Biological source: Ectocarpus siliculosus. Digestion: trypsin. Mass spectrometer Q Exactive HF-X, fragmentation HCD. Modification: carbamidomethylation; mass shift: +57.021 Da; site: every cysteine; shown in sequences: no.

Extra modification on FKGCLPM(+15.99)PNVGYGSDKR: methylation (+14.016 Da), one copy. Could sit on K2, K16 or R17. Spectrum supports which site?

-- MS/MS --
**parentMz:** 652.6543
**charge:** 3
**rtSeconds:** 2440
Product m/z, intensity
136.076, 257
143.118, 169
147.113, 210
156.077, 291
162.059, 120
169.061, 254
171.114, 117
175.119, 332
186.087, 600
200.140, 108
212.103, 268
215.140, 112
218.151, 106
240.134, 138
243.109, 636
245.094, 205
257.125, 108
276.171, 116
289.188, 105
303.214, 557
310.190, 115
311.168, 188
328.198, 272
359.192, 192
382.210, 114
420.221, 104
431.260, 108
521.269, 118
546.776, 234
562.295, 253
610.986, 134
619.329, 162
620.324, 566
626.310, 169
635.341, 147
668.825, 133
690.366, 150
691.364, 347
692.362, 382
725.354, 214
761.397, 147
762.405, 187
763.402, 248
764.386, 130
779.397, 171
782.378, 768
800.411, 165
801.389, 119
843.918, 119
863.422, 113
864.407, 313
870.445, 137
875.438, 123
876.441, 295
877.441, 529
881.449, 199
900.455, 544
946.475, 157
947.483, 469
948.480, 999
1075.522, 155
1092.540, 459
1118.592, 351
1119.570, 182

The site is K2: FK(+14.02)GCLPM(+15.99)PNVGYGSDKR. The signal assigned to y2 at 303.214, b5 at 620.324 and y7 at 782.378 is compatible with K2 and not with K16. When tested against y2 at 303.214, b5 at 620.324 and y7 at 782.378, the placement at K2 holds and the placement at R17 does not.

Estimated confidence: very high, 99%
Fragment annotation: immonium Y (136.076) | y1 (175.119) | y2 (303.214) | b6 2+ (359.192) | y10 2+ (546.776) | y5 (562.295) | b5 (620.324) | y12 2+ (668.825) | y6 (725.354) | y7 (782.378) | b7-CH4SO (800.411) | b7 (864.407) | y8 (881.449) | y10 (1092.540)